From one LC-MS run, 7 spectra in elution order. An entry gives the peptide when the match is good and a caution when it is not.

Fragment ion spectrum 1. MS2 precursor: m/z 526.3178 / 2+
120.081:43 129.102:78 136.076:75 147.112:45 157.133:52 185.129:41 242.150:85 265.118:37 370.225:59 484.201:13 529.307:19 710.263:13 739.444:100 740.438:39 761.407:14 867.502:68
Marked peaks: y1 +K at 147.112 | y4 +ERP at 529.307 | y6 +PI at 739.444 | y6^2+ at 370.225 | y8 +GA at 867.502 | b2 +AL at 185.129 | b3 +G at 242.150 | y1-H2O at 129.102 | a2 at 157.133
ID: ALGAPIERPK (prob. 80%) / another sequence or form (prob. 20%)

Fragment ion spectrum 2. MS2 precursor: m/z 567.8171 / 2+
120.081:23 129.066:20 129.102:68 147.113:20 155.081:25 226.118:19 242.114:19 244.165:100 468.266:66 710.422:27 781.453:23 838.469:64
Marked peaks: y1 +K at 147.113 | y2 +P at 244.165 | y7 at 710.422 | y8 +A at 781.453 | y9 +G at 838.469 | y10^2+ +P at 468.266 | b2 +AG at 129.066 | y1-H2O at 129.102 | int PG at 155.081 | int GAP at 226.118
ID: AGAPGAGPVNVPK (prob. 99%)
PTMs: none

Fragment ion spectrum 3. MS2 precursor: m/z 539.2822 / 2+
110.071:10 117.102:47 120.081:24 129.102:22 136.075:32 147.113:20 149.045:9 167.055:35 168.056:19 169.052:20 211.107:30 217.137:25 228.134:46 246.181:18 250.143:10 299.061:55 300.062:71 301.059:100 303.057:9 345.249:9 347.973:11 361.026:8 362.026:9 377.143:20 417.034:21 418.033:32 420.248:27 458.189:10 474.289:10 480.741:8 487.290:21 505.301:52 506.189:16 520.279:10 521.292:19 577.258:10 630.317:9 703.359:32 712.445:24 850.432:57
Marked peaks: y1 +K at 147.113 | y2 +V at 246.181 | y3 +V at 345.249 | y4 +E at 474.289 | y7 +GGD at 703.359 | y8 +F at 850.432 | b2 +VQ at 228.134 | y1-H2O at 129.102 | y9-H2O^2+ at 480.741 | b2-NH3 at 211.107 | int FGGD at 377.143 | immonium F at 120.081
ID: VQFGGDEVVK (prob. 95%)
PTMs: none

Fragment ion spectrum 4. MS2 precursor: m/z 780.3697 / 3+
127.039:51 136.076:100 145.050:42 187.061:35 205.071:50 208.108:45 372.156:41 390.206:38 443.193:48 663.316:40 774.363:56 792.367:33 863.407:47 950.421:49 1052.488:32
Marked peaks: y4 at 390.206 | y6 +SW at 663.316 | y7 +E at 792.367 | y8 +A at 863.407 | y9 +S at 950.421 | b15^2+ at 774.363 | b2-H2O at 208.108 | b3-NH3 at 372.156 | b4-NH3 at 443.193 | immonium Y at 136.076
ID: QPYAVSEKAGEQTSAESWGTGR (prob. 60%) / another sequence or form (prob. 40%)

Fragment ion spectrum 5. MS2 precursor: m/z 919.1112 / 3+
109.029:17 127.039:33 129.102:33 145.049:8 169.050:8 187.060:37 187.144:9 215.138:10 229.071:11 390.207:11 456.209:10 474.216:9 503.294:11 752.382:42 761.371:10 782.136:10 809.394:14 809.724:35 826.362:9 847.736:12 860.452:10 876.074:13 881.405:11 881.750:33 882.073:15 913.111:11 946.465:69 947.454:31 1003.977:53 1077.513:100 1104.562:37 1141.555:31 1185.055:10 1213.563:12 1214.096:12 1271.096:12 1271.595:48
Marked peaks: y4 at 390.207 | y5 +I at 503.294 | y8 +QTQ at 860.452 | y10 +PF at 1104.562 | y13^2+ +RNE at 752.382 | y17^2+ at 946.465 | y18^2+ +D at 1003.977 | y19^2+ +F at 1077.513 | y20^2+ +K at 1141.555 | y21^2+ +S at 1185.055 | y22^3+ +G at 809.394 | y23^2+ +D at 1271.096 | y23^3+ at 847.736 | b2 +LT at 215.138 | b5 +DGS at 474.216 | b5-H2O at 456.209 | a2 at 187.144 | p-H2O^3+ at 913.111 | y22^3+ 13C at 809.724
ID: LTDGSKFDSSVDRNEPFQTQIGTGR (prob. 90%)
PTMs: none

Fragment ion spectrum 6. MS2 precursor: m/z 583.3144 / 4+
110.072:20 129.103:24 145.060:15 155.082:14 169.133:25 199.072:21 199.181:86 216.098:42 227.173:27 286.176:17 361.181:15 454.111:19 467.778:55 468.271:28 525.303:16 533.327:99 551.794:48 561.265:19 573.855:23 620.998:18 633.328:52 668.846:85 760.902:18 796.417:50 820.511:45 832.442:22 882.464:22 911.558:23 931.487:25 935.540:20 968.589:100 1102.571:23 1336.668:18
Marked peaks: y3 +GER at 361.181 | y5 +AE at 561.265 | y10 at 1102.571 | y10^2+ at 551.794 | y11^2+ +Y at 633.328 | y12 +A at 1336.668 | y12^2+ at 668.846 | y14^2+ +AI at 760.902 | y15^2+ +A at 796.417 | y17^2+ +TA at 882.464 | y18^3+ +P at 620.998 | b2 +II at 227.173 | a2 at 199.181 | int PTAAAI at 525.303
ID: IINEPTAAAIAYGLDKKAEGER (prob. 90%)
PTMs: none

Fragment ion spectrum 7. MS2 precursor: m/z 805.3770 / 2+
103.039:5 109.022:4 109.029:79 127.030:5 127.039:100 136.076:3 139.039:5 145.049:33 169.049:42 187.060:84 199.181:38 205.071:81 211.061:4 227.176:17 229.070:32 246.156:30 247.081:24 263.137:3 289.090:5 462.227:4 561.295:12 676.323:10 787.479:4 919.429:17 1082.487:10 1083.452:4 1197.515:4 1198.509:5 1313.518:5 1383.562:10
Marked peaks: y2 +AR at 246.156 | y4 +TD at 462.227 | y5 +V at 561.295 | y6 +D at 676.323 | y8 +GW at 919.429 | y9 +Y at 1082.487 | y10 +D at 1197.515 | y12 +AD at 1383.562 | b2 +LL at 227.176 | a2 at 199.181 | immonium Y at 136.076 | y10 13C at 1198.509
ID: LLADDYGWDVTDAR (prob. 98%)
PTMs: none

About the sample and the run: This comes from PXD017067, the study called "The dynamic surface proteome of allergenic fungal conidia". The digesting enzyme was trypsin. Spectra were acquired on Q Exactive.